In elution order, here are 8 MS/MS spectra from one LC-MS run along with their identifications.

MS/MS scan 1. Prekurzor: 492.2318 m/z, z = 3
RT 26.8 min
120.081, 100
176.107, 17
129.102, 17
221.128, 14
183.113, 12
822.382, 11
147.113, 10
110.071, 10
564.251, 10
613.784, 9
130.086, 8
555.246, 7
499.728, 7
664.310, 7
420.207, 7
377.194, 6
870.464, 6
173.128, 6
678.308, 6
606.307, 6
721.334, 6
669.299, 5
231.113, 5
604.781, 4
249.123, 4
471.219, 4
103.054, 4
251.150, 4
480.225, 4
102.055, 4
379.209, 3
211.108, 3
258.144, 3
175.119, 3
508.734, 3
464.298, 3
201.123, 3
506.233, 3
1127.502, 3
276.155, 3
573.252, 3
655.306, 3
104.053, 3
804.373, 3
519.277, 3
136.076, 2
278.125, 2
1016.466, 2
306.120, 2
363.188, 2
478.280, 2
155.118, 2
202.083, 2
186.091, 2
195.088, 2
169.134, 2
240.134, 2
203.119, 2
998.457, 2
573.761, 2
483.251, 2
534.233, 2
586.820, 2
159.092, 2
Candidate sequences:
#1 FTVE(-18.01)GHTDSVGSEK (85%)
Mass error: -0.0 ppm; Precursor neutral mass: 1473.674 Da; Order taken from the database: none
Ion assignments:
y1 147.113
y2 276.155
y3 363.188
y4 420.207
y5 519.277
y6 606.307
y7 721.334
y8 822.382
y9^2 480.225
y10 1016.466
y10^2 508.734
y11 1127.502
y11^2 564.251
y12^2 613.784
y13^2 664.310
b2 249.123
y1-18 129.102
y1-17 130.086
y2-18 258.144
y8-18 804.373
y9-18^2 471.219
y10-18 998.457
y10-18^2 499.728
y11-18^2 555.246
y12-18^2 604.781
y13-18^2 655.306
b2-18 231.113
a2 221.128
internal TV-28 173.128
internal VE(-18.01)-28 183.113
internal GH 195.088
internal TV 201.123
internal VE(-18.01) 211.108
internal E(-18.01)GH 306.120
Imm-E 102.055
Imm-H 110.071
Imm-F 120.081

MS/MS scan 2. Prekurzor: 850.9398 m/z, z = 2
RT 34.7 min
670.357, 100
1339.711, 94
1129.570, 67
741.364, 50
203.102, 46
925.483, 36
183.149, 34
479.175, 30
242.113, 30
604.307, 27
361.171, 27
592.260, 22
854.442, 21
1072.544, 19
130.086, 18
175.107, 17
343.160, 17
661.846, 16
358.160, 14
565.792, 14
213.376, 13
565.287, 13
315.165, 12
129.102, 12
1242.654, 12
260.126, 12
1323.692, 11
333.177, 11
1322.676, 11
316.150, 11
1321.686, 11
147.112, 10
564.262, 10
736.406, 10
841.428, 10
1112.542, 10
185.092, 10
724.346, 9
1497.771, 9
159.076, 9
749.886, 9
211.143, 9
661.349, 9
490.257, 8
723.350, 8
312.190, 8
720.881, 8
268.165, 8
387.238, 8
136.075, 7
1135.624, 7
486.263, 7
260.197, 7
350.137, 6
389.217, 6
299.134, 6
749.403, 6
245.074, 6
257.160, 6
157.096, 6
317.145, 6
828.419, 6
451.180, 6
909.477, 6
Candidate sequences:
#1 TTGTPIGFAIHNTNQK at M+1 (99%)
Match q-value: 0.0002; Precursor neutral mass: 1699.865 Da (M+1 peak); Order taken from the database: N14-Q15
Ion assignments:
y1 147.112
y3 389.217
y4 490.257
y5 604.307
y6 741.364
y7 854.442
y8 925.483
y9 1072.544
y10 1129.570
y10^2 565.287
y11 1242.654
y12 1339.711
y12^2 670.357
y13^2 720.881
y14 1497.771
y14^2 749.403
b2 203.102
b3 260.126
b4 361.171
y1-18 129.102
y1-17 130.086
y2-18 257.160
y6-18 723.350
y6-17 724.346
y10-17 1112.542
y12-18 1321.686
y12-17 1322.676
y12-18^2 661.349
y12-17^2 661.846
b2-18 185.092
b3-18 242.113
b4-18 343.160
b9-18 828.419
a2 175.107
a4 333.177
precursor-18^2 841.428
internal TG 159.076
internal PI-28 183.149
internal PI 211.143
internal PIG 268.165
internal TPI 312.190
y10^2 13C 565.792

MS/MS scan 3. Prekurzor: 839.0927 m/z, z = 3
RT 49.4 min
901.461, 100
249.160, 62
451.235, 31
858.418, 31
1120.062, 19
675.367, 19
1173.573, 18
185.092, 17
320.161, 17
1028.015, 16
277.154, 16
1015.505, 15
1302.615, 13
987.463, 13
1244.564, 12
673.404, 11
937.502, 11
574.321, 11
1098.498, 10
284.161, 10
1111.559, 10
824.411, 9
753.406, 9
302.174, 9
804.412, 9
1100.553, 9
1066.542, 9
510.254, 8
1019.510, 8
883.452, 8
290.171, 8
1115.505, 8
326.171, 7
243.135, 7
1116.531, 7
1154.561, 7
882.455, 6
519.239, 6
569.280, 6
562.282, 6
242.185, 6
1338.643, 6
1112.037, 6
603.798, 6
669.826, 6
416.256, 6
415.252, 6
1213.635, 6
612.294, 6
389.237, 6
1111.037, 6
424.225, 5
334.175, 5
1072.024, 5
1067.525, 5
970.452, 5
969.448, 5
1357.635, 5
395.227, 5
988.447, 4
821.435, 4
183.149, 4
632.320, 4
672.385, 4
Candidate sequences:
#1 YLPSPIDKDAIEGTNPETGQVE(+14.02)K (90%)
Mass error: +2.9 ppm; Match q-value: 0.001; Precursor neutral mass: 2514.256 Da; Order taken from the database: Y1-L2, P3-S4, P5-A10, G13-T14, G19-Q20, E22-K23
Ion assignments:
y2 290.171
y3 389.237
y5 574.321
y6 675.367
y7 804.412
y8 901.461
y8^2 451.235
y9 1015.505
y11 1173.573
y12 1302.615
y19^2 1028.015
y21^2 1120.062
b2 277.154
b10 1100.553
b11 1213.635
y8-18 883.452
y19-17^2 1019.510
a2 249.160
internal PS 185.092
internal IE 243.135
internal PID 326.171
internal LPSP 395.227
internal PSPID 510.254
internal PETGQV 612.294

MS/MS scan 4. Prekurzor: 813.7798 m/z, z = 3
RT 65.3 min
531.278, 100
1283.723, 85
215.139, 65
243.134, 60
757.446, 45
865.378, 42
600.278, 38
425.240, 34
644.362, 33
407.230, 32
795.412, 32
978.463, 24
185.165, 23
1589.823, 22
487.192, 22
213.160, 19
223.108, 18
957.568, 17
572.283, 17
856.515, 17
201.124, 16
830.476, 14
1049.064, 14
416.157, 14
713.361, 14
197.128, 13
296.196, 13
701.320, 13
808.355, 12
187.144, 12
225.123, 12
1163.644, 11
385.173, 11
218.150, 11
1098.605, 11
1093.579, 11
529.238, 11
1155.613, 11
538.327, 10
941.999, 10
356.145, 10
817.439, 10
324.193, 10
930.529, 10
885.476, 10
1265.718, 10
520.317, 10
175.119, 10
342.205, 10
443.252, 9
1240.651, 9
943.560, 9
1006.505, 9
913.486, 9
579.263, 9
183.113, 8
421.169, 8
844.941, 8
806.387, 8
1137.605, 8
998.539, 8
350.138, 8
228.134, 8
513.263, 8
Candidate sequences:
#1 ELVTIAYDHIPTQTVLLPSEAK at M+1 (99%)
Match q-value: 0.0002; Precursor neutral mass: 2438.318 Da (M+1 peak); Order taken from the database: E1-L2, A6-I10, P11-Q13, P18-E20, A21-K22
Ion assignments:
y2 218.150
y5 531.278
y6 644.362
y7 757.446
y8 856.515
y9 957.568
y12 1283.723
y17^2 941.999
y18^2 998.539
y19^2 1049.064
y20^2 1098.605
b2 243.134
b3 342.205
b4 443.252
b10 1155.613
y2-17 201.124
y5-18 513.263
y12-18 1265.718
b2-18 225.123
b3-18 324.193
b4-18 425.240
b5-18 538.327
b10-18 1137.605
a2 215.139
internal LV-28 185.165
internal LV 213.160
internal AYD 350.138
internal PSEA 385.173
internal YDH 416.157
internal AYDH 487.192
internal YDHI 529.238

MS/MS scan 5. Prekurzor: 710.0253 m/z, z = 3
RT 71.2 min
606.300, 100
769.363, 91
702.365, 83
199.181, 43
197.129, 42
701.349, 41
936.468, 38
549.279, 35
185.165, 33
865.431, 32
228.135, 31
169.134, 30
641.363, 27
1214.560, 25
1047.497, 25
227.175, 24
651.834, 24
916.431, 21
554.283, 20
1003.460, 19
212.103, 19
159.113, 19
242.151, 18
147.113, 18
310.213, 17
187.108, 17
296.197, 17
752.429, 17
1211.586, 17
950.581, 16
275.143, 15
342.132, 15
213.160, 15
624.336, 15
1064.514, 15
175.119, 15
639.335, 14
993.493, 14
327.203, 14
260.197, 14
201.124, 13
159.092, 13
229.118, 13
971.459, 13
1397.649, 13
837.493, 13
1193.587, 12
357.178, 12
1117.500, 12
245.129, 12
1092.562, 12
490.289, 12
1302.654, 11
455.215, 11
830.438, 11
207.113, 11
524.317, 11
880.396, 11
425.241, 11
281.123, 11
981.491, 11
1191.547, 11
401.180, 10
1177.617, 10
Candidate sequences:
#1 VLPVVEEFPNSFYGPYNR at M+1 (99%)
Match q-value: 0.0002; Precursor neutral mass: 2127.054 Da (M+1 peak); Order taken from the database: V1-L2, V4-F8, P15-N17
Ion assignments:
y1 175.119
y4 549.279
y4^2 275.143
y5 606.300
y6 769.363
y7 916.431
y8 1003.460
y9 1117.500
y10 1214.560
b2 213.160
b3 310.213
a2 185.165
internal PVV 296.197
internal PVVE 425.241
internal PVVEE 554.283
internal PVVEEF 701.349

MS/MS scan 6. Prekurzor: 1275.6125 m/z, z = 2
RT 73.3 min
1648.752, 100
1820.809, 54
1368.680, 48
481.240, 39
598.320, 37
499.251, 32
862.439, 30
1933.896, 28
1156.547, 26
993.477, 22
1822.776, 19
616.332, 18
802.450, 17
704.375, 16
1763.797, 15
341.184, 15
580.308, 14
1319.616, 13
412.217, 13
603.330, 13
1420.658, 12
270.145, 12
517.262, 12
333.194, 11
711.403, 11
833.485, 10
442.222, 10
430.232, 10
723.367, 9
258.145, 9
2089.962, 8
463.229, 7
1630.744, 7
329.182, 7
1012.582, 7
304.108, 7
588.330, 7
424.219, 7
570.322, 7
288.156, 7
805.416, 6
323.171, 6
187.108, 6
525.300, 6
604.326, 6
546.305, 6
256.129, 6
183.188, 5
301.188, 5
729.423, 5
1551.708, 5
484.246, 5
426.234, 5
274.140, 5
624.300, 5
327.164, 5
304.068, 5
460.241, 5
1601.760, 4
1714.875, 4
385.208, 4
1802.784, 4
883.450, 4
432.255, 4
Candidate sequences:
#1 SVTATGVIGDPMTYYMGTTGGGVWK at M+1 (99%)
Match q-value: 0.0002; Precursor neutral mass: 2549.210 Da (M+1 peak); Order taken from the database: S1-V2, A4-T5, W24-K25
Ion assignments:
y2 333.194
y3 432.255
y5 546.305
y6 603.330
y7 704.375
y8 805.416
y9 862.439
y10 993.477
y11 1156.547
y12 1319.616
y13 1420.658
y14 1551.708
y15 1648.752
y16 1763.797
y17 1820.809
y18 1933.896
y20 2089.962
b2 187.108
b3 288.156
b5 460.241
b6 517.262
b7 616.332
b8 729.423
y15-18 1630.744
y17-18 1802.784
b3-18 270.145
b4-18 341.184
b5-18 442.222
b6-18 499.251
b7-18 598.320
b8-18 711.403
b10-18 883.450
internal TAT-18 256.129
internal TGV 258.145
internal TAT 274.140
internal ATGV 329.182
internal VIGD 385.208

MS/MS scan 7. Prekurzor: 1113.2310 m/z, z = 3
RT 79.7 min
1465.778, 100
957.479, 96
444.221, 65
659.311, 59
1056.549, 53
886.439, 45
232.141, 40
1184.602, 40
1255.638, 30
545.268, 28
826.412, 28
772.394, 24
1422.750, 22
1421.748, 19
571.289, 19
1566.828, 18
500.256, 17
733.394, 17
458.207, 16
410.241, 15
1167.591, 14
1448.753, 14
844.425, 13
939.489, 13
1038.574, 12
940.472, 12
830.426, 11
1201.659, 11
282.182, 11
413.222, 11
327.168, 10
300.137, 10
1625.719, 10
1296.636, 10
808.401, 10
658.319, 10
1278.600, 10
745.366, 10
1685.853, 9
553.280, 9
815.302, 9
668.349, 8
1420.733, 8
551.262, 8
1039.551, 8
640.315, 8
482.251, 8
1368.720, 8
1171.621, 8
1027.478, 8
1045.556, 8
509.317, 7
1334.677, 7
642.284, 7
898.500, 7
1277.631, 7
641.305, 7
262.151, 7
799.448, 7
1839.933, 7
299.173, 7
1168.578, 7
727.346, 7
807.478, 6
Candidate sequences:
#1 ASPAMLSSVLVDYYGSQTPLAQVANINTPDGR at M+2 (95%)
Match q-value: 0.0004; Precursor neutral mass: 3336.671 Da (M+2 peak); Order taken from the database: A1-A4, L10-Y13, Y14-Q17, P29-D30, G31-R32
Ion assignments:
y2 232.141
y4 444.221
y5 545.268
y6 659.311
y7 772.394
y8 886.439
y9 957.479
y10 1056.549
y11 1184.602
y12 1255.638
y13 1368.720
y14 1465.778
y14^2 733.394
y15 1566.828
b4 327.168
b5 458.207
b6 571.289
b7 658.319
b8 745.366
b9 844.425
b13 1334.677
y6-18 641.305
y6-17 642.284
y11-17 1167.591
y14-17 1448.753
b6-18 553.280
b7-18 640.315
b8-18 727.346
b9-18 826.412
b10-18 939.489
b11-18 1038.574
a4 299.173
internal PLA 282.182
internal PAM 300.137
internal PLAQ 410.241
internal PAML 413.222
internal PAMLS 500.256

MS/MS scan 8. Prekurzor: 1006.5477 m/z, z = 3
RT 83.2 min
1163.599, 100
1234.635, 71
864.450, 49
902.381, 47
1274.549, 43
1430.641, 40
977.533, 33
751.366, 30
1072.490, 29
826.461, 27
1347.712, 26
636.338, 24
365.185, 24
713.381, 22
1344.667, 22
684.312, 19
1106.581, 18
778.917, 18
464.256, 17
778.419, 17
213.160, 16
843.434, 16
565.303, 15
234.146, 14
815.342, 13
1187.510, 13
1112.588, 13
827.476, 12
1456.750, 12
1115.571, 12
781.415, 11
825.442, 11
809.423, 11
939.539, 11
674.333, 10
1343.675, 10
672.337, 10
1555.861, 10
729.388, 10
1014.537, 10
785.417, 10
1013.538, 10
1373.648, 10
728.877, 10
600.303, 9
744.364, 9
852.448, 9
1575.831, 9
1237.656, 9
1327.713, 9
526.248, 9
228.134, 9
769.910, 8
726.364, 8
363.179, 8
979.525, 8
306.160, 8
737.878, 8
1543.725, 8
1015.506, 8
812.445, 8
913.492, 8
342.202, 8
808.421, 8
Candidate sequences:
#1 LVSNGATSILKENIDLLAGEIIDATVMSK at M+2 (95%)
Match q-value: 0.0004; Precursor neutral mass: 3016.621 Da (M+2 peak); Order taken from the database: L1-V2, S3-N13, S28-K29
Ion assignments:
y2 234.146
y3 365.185
y4 464.256
y5 565.303
y6 636.338
y7 751.366
y8 864.450
y9 977.533
y10 1106.581
y11 1163.599
y12 1234.635
y13 1347.712
y15 1575.831
b2 213.160
b13 1327.713
b15^2 778.419
b9-18 825.442
b15-17^2 769.910
internal NI 228.134
internal IDL 342.202
b15^2 13C 778.917

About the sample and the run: Sample origin: Maribacter sp. MAR_2009_72. Sample details: strain: MAR_2009_72 (DSM 29384); material: cells; medium: HaHa_100V with 0.3 g/L casamino acids; treatment: galactose; dose: 2 g/L; time: harvest at OD600 0.25. Peptides were produced with trypsin as the protease. The instrument in this experiment was Q Exactive HF; ions were fragmented by HCD.